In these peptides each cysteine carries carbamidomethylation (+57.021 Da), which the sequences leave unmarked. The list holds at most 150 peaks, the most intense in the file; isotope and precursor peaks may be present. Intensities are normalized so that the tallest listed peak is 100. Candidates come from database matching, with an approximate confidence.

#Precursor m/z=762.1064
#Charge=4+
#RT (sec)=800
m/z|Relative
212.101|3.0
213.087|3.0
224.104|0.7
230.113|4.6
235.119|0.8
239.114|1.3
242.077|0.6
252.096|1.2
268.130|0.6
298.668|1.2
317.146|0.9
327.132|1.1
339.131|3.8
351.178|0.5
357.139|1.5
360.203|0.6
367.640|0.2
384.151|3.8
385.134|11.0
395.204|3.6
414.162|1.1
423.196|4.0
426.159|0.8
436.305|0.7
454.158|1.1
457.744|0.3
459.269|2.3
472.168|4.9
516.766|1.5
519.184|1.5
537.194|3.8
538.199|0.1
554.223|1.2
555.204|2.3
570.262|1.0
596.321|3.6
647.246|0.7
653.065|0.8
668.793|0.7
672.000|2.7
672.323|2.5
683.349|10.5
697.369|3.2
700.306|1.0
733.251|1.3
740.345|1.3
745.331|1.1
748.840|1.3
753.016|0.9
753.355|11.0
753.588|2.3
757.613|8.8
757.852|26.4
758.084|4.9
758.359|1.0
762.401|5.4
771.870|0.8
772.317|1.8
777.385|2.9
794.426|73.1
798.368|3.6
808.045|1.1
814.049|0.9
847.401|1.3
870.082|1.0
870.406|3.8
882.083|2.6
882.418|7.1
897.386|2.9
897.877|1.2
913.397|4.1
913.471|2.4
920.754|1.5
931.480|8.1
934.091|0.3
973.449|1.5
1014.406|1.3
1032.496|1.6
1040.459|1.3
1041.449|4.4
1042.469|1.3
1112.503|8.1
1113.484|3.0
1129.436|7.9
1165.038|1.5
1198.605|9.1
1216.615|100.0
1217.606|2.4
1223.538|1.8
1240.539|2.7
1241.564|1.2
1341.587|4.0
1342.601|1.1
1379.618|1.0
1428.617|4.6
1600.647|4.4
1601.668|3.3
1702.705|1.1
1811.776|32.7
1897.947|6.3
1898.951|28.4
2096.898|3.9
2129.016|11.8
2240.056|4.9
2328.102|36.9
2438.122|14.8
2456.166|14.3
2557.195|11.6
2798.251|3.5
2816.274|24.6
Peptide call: QTGDSTQAQN(deam)DIRSPNDPSTHPTHVNAR (moderate, 75%); alternatively QTGDSTQAQNDIRSPN(deam)DPSTHPTHVNAR (very weak, 10%); alternatively QTGDSTQAQ(deam)NDIRSPNDPSTHPTHVNAR (very weak, 10%)
These differ only in where the modification sits.
Organism: Sordaria macrospora
Identified fragments (first sequence): y11 at 1216.615; y7 at 794.426; y21 at 2328.102; b17-H2O at 1811.776; y17 at 1898.951; p-NH3++++ at 757.852; y26 at 2816.274; y22-H2O at 2438.122; y22 at 2456.166; y19 at 2129.016; y23 at 2557.195; b4-NH3 at 385.134; y11-H2O at 1198.605; p-H2O++++ at 757.613; y8 at 931.480; b11-H2O at 1129.436; y24+++ M+1 at 882.418; y20-NH3 at 2240.056; b5-NH3 at 472.168; b2 at 230.113; int(PSTH) at 423.196; b20-H2O at 2096.898; b4-H2O at 384.151; y5 at 596.321; y26-H2O at 2798.251; y6 at 697.369; b2-NH3 at 213.087; b2-H2O at 212.101; y7-NH3 at 777.385; y18+++ at 672.000; y24+++ at 882.083; y8-H2O at 913.471; y4 at 459.269; b8-NH3 at 772.317; y9++ at 516.766; b10-H2O at 1014.406; int(TH) at 239.114; y5++ at 298.668; int(SPND) at 414.162; b13-NH3++ at 700.306; int(STQ) at 317.146; y20+++ at 753.016; y14++ at 771.870; int(HP) at 235.119; y3 at 360.203; int(HVN) at 351.178; b26+++ at 934.091

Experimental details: Sample source (organism): Sordaria macrospora. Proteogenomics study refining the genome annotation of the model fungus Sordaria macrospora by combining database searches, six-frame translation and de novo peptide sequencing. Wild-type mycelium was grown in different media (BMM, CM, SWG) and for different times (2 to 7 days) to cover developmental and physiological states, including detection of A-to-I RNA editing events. Sample conditions: strain: R19027 (wild type); genotype: wild type; genome: PRJNA391581; material: mycelium; time: 7 days; medium: BMM liquid medium; method: trypsin digestion, pH 8. The digestion used trypsin.